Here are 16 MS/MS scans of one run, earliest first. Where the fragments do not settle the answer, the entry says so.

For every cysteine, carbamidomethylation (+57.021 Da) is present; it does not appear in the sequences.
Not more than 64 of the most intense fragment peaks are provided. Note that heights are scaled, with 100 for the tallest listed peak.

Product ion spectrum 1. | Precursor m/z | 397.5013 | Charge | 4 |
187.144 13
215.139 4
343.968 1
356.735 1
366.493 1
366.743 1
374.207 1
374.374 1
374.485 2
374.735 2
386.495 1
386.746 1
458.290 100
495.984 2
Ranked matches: {"TLPKRAKKVNRIY": "toss-up, 60%", "other": "toss-up, 40%"}
Peak assignments: a2 (187.14) | b2 (215.14) | y11(4+) (343.97) | y11(3+) (458.29) | y12(3+) (495.98)

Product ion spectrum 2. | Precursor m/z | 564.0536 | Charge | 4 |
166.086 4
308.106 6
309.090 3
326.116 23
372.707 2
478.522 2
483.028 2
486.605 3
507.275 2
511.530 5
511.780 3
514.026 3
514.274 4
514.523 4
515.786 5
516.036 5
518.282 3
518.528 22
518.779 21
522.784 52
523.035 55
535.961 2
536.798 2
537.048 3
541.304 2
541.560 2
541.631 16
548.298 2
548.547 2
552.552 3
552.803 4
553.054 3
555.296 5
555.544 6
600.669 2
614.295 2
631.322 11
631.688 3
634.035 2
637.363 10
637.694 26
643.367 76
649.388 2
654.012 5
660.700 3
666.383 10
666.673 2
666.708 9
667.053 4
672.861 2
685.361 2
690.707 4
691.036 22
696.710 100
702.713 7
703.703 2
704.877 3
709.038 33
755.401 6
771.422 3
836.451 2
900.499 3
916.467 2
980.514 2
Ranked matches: {"KKVCDLTGKKRNKANSVCF": "very likely, 90%"}
Monoisotopic mass: 2252.1882 Da; Species: Chlamydomonas reinhardtii
Peak assignments: y1 (166.09) | y2-H2O (308.11) | y2 (326.12) | b6(2+) (372.71) | b9-NH3(2+) (507.28) | b9(2+) (515.79) | y14(3+) (541.63) | b5-NH3 (614.30) | b5 (631.32) | b17(3+) (643.37) | b18(3+) (696.71) | y12(2+) (704.88) | y18(3+) (709.04) | y13(2+) (755.40)

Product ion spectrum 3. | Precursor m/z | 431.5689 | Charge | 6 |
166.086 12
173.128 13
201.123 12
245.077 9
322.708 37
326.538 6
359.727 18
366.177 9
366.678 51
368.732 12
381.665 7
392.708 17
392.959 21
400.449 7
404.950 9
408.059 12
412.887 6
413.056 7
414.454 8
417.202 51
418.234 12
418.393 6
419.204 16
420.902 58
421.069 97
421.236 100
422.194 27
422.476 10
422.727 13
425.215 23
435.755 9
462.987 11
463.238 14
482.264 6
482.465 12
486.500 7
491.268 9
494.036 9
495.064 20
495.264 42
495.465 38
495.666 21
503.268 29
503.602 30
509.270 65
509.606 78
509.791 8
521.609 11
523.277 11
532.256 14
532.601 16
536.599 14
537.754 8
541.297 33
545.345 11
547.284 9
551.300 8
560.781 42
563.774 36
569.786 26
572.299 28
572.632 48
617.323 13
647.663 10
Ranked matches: not identified

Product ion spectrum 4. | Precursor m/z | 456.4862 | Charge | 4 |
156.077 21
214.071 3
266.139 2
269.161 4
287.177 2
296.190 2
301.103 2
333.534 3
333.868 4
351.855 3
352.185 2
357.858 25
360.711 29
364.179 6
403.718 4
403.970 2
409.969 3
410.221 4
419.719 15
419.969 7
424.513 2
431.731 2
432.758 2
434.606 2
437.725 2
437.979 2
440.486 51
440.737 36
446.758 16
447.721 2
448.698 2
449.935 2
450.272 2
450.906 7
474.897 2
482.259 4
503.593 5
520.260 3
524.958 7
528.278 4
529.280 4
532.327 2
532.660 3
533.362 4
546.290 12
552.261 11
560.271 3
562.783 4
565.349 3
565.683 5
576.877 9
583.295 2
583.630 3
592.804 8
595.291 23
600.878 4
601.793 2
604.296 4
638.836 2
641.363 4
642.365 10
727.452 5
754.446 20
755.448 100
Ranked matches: {"GEKM[Oxidation]REQVEERLRF": "toss-up, 40%", "other": "toss-up, 60%"}
Peak assignments: y4(2+) (296.19) | y5(2+) (360.71) | y12(4+) (409.97) | y12(4+) isotope (410.22) | prec-CH4SO(4+) (440.49) | prec-CH4SO(4+) isotope (440.74) | y11(3+) (503.59) | y12(3+) (546.29) | b9(2+) (552.26)

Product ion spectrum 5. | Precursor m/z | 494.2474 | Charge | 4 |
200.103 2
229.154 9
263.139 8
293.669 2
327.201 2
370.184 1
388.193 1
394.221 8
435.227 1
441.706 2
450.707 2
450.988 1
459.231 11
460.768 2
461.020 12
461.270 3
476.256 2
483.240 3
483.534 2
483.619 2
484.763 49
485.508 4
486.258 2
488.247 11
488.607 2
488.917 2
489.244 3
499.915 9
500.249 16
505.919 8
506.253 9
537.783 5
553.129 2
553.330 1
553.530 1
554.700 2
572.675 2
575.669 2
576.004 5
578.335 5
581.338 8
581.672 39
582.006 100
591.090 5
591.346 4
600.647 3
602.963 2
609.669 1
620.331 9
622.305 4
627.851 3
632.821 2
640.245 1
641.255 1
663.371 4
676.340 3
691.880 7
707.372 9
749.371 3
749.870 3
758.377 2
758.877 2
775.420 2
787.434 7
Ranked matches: {"RSGSAPDTQVISDNVKHY": "toss-up, 60%", "other": "toss-up, 40%"}
Peak assignments: b4-H2O (370.18) | b4 (388.19) | y11(3+) (435.23) | b9-H2O(2+) (441.71) | b9(2+) (450.71) | b5 (459.23) | y8(2+) (488.25) | b10(2+) (500.25) | y13(3+) (505.92) | y13(3+) isotope (506.25) | y9(2+) (537.78) | y13-H2O(2+) (749.37) | y13-NH3(2+) (749.87) | y13(2+) (758.38) | y13(2+) isotope (758.88)

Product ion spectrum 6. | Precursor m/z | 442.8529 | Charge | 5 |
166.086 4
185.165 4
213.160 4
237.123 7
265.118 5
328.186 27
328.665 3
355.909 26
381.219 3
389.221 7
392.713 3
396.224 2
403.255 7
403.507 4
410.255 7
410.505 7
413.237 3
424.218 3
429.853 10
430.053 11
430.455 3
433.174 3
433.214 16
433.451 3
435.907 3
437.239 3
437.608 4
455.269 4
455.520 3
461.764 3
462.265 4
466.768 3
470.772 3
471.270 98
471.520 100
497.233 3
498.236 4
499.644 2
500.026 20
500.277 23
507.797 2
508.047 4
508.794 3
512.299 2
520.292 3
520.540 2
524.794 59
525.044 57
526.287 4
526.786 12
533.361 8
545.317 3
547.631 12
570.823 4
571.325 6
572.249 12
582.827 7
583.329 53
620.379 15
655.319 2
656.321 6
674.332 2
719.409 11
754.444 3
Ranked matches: unknown

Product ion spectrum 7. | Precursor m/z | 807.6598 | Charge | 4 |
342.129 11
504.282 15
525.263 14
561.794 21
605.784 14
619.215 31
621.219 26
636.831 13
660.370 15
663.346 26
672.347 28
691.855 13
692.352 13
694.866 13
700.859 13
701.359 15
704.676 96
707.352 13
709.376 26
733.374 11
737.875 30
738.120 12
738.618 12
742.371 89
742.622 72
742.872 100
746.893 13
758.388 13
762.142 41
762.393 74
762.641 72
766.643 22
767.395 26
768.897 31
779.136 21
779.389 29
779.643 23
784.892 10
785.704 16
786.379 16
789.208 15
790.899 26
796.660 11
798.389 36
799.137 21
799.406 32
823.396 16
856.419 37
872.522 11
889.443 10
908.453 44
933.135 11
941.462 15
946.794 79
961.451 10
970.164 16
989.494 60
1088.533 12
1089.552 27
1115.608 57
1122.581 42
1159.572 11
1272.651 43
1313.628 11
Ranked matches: {"IFKDGVVLGADTRSTSGSTVADKNCSKIHY with an M+1 precursor": "very likely, 90%"}
Monoisotopic mass: 3225.6088 Da; Species: Chlamydomonas reinhardtii
Peak assignments: b4 (504.28) | y8(2+) (525.26) | b6 (660.37) | y19(3+) (704.68) | y28(4+) (742.37) | y28(4+) isotope (742.62) | y28(4+) 2nd isotope (742.87) | y29(4+) (779.14) | y29(4+) isotope (779.39) | y29(4+) 2nd isotope (779.64) | y22(3+) (785.70) | y23(3+) (823.40) | y24(3+) (856.42) | b8 (872.52) | y25(3+) (889.44) | y26(3+) (908.45) | y27(3+) (946.79) | b28(3+) (970.16) | y28(3+) (989.49) | b22(2+) (1089.55) | b11 (1115.61)

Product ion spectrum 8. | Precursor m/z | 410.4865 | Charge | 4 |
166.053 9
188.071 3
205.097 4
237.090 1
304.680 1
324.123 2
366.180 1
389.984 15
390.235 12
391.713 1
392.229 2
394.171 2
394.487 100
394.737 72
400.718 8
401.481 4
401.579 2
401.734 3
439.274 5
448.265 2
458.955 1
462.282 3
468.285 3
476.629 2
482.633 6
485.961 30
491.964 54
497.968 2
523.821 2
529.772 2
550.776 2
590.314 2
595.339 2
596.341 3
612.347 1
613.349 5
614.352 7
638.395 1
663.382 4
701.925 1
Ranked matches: {"SYKKVAAAVKGVLSAM[Oxidation]": "likely, 65%", "other": "long shot, 35%"}
Peak assignments: y1 (166.05) | y2 (237.09) | y3 (324.12) | prec-CH4SO(4+) (394.49) | prec-CH4SO(4+) isotope (394.74) | b12(3+) (401.58) | b13(3+) (439.27) | b14(3+) (468.29) | b15(3+) (491.96) | b10(2+) (523.82) | b14(2+) (701.93)

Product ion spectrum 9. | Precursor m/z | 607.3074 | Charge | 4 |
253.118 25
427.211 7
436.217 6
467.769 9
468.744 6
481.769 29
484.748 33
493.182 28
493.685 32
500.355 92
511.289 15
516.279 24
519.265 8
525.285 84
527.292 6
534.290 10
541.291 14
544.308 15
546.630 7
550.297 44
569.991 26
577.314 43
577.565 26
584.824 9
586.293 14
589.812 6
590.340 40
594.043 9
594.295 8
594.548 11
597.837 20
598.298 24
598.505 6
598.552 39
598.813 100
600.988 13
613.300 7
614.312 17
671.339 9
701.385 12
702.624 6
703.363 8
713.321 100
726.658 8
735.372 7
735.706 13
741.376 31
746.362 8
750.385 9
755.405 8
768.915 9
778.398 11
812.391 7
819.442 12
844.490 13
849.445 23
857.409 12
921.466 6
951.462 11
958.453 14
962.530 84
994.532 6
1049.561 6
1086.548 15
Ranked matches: none found

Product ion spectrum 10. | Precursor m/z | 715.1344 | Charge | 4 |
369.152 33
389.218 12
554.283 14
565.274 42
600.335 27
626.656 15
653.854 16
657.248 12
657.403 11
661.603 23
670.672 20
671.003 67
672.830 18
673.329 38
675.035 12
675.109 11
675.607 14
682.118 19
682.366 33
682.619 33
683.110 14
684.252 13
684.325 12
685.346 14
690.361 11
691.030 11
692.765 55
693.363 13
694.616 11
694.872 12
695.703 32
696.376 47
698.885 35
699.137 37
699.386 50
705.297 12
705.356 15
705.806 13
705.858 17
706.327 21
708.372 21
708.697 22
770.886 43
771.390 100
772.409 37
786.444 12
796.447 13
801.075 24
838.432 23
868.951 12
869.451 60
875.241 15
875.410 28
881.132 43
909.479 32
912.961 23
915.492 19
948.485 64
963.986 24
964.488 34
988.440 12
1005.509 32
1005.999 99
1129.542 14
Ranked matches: {"SKKLAEDPAALDKM[Oxidation]KAEVEELRQQL with an M+1 precursor": "very likely, 85%", "other": "long shot, 15%"}
Monoisotopic mass: 2855.5063 Da; Species: Chlamydomonas reinhardtii
Peak assignments: b19(3+) (691.03) | y18(3+) (695.70) | prec-CH4SO(4+) (698.89) | prec-CH4SO(4+) isotope (699.14) | prec-CH4SO(4+) 2nd isotope (699.39) | b7 (772.41) | y6 (786.44) | y22(3+) (838.43) | y23(3+) (881.13) | y7 (915.49)

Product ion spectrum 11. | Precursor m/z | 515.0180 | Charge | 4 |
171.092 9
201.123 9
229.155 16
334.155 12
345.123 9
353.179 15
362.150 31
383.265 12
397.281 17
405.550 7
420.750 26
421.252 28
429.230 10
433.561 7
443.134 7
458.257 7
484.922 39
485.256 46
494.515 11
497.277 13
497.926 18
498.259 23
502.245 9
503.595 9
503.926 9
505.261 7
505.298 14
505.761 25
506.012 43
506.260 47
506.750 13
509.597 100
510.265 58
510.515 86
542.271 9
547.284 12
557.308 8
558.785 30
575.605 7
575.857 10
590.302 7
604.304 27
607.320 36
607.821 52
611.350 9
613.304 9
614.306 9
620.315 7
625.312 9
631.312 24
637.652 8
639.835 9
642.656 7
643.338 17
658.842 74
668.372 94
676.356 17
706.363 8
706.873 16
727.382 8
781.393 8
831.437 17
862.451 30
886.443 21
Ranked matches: {"KIDDHM[Oxidation]GIAIAGLTGDGRSL with an M+1 precursor": "toss-up, 50%", "other": "toss-up, 50%"}
Peak assignments: y2-H2O (201.12) | y7(2+) (353.18) | y9-H2O(2+) (429.23) | b14(3+) (484.92) | b14(3+) isotope (485.26) | b15(3+) (503.93) | prec-H2O(4+) (510.27) | prec-NH3(4+) (510.52) | b16(3+) (542.27) | y5 (547.28) | y6 (604.30) | b13(2+) (676.36)

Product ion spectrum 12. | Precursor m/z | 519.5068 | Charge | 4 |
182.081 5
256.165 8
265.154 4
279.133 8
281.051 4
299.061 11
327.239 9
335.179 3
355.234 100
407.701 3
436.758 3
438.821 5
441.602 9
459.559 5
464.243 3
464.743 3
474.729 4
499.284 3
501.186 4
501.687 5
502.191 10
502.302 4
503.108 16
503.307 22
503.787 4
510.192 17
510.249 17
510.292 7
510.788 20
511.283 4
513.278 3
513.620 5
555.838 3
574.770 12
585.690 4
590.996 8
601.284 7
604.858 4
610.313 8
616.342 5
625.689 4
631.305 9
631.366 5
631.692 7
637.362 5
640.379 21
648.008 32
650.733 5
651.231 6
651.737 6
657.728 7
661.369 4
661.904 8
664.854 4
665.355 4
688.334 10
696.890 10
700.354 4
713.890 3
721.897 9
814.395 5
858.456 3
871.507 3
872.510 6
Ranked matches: {"KLDEDVNLEAISRDTHGY": "very likely, 90%"}
Monoisotopic mass: 2073.9967 Da; Species: Chlamydomonas reinhardtii
Peak assignments: y1 (182.08) | b7(2+) (407.70) | b8(2+) (464.24) | b8(2+) isotope (464.74) | y8(2+) (474.73) | y9(2+) (510.25) | y10(2+) (574.77) | b5 (601.28) | y11(2+) (631.31) | y12(2+) (688.33) | b6 (700.35) | b7 (814.40)

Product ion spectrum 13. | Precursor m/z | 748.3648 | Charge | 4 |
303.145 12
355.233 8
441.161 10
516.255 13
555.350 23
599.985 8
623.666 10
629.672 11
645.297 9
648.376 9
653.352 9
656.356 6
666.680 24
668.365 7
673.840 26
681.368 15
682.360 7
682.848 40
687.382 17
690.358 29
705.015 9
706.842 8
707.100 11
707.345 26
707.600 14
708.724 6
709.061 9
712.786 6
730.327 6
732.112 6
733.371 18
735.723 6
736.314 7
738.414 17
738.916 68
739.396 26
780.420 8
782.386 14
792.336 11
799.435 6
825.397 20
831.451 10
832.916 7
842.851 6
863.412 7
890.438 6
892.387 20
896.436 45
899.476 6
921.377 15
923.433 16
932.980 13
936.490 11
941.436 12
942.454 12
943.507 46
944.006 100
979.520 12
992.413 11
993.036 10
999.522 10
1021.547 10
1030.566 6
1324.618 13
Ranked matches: {"EAQKRETRAALETLAEAEAEM[Oxidation]ENVHF with an M+1 precursor": "very likely, 90%"}
Monoisotopic mass: 2988.4247 Da
Peak assignments: y2 (303.15) | y4 (516.26) | b16(3+) (599.99) | b17(3+) (623.67) | y5 (645.30) | b18(3+) (666.68) | b19(3+) (690.36) | prec-CH4SO(4+) (732.11) | b20(3+) (733.37) | b21(3+) (782.39) | y6 (792.34) | b14(2+) (799.44) | b22(3+) (825.40) | b23(3+) (863.41) | b24(3+) (896.44) | b16(2+) (899.48) | y7 (921.38) | y8 (992.41) | b8 (999.52)

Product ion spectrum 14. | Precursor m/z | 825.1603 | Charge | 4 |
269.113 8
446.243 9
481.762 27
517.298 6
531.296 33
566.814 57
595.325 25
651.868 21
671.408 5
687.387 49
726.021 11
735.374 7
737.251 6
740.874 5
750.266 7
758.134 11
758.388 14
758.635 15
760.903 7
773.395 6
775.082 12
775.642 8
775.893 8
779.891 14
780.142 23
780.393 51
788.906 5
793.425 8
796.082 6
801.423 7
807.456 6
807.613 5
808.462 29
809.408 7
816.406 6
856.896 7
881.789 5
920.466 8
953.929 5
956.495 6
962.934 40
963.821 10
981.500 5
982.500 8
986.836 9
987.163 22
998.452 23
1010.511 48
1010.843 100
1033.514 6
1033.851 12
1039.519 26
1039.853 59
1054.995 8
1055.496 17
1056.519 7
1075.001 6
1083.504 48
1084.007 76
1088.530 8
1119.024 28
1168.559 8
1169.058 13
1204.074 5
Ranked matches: {"NIDRHVGVAVAGLAPDGRM[Oxidation]VANRAWDEAASY": "very likely, 85%", "other": "long shot, 15%"}
Monoisotopic mass: 3296.6109 Da; Species: Chlamydomonas reinhardtii
Peak assignments: y2 (269.11) | b8(2+) (446.24) | b9(2+) (481.76) | b10(2+) (531.30) | b11(2+) (566.81) | b12(2+) (595.33) | b13(2+) (651.87) | b14(2+) (687.39) | b16(2+) (793.43) | b23(3+) (796.08) | y15(2+) (856.90) | b25(3+) (881.79) | y17-H2O(2+) (953.93) | y17(2+) (962.93) | b28(3+) (986.84) | b28(3+) isotope (987.16) | y18(2+) (998.45) | b29(3+) (1010.51) | b29(3+) isotope (1010.84) | b30(3+) (1039.52) | b30(3+) isotope (1039.85) | y19(2+) (1055.00) | y19(2+) isotope (1055.50) | y20-NH3(2+) (1075.00) | y20(2+) (1083.50) | y20(2+) isotope (1084.01) | y21(2+) (1119.02) | y22(2+) (1168.56) | y22(2+) isotope (1169.06) | y23(2+) (1204.07)

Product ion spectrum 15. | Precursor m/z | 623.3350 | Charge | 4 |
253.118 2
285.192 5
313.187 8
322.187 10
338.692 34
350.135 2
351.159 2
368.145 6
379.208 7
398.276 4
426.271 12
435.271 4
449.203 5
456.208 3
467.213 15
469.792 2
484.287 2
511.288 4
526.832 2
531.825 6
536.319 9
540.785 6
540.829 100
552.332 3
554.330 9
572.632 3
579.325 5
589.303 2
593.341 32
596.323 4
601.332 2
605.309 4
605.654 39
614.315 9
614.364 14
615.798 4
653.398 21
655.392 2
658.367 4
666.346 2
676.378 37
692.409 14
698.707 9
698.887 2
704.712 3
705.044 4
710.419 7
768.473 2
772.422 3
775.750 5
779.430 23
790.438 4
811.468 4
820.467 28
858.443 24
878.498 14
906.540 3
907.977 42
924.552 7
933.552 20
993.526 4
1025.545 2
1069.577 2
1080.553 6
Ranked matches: {"RITVDKPICIEAFGDVPSLGRF": "very likely, 90%"}
Monoisotopic mass: 2489.3101 Da; Species: Chlamydomonas reinhardtii
Peak assignments: y2 (322.19) | y6(2+) (338.69) | y3 (379.21) | b15(3+) (572.63) | y5 (579.33) | b16(3+) (605.65) | y6-H2O (658.37) | y6 (676.38) | b12(2+) (698.89) | b19(3+) (704.71) | b19(3+) isotope (705.04) | b13(2+) (772.42) | b21(3+) (775.75) | b15(2+) (858.44) | b8-NH3 (906.54) | b16(2+) (907.98)

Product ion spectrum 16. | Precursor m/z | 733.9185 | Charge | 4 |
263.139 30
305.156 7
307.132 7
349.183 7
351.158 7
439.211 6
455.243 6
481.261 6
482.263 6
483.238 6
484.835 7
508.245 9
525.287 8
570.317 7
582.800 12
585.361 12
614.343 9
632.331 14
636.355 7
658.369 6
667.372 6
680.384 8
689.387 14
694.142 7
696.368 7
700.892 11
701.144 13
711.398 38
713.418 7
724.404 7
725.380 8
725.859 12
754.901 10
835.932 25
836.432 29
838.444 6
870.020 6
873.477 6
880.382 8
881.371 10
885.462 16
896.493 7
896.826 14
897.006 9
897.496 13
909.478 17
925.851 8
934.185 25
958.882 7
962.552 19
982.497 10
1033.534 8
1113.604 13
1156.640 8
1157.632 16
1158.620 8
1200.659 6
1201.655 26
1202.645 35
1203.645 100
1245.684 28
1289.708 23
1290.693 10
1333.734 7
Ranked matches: {"RPVVEDAAAVGEELGRAQDKLGRVVALL with an M+1 precursor": "very likely, 90%"}
Monoisotopic mass: 2930.6302 Da
Peak assignments: b9(2+) (455.24) | y9(2+) (484.84) | b6 (696.37) | b8 (838.44) | b26(3+) (896.49) | b26(3+) isotope (896.83) | b9 (909.48) | y27(3+) (925.85) | b27(3+) (934.19) | y18(2+) (962.55) | b19(2+) (982.50)

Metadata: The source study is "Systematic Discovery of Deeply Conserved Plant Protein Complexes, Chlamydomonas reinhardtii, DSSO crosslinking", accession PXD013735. Sampled organism(s): Chlamydomonas reinhardtii. Native lysate fractionated on BioSep SEC-s-4000; fractions crosslinked with 0.5 mM DSSO for 1 h, ultrafiltered, reduced/alkylated, digested with trypsin or chymotrypsin, C18 desalted; Orbitrap Fusion Lumos, 135 min data-dependent MS2 (CID) and MS3 (HCD) crosslink method. Conditions of this sample: run type: fraction series; strain: UTEX 90; material: whole-cell native extract; treatment: DSSO crosslinking (0.5 mM, 1 hour); extract: size exclusion chromatography fraction of native extract; fraction: SEC fraction 16. Digested with chymotrypsin. The instrument in this experiment was Orbitrap Fusion Lumos; ions were fragmented by CID.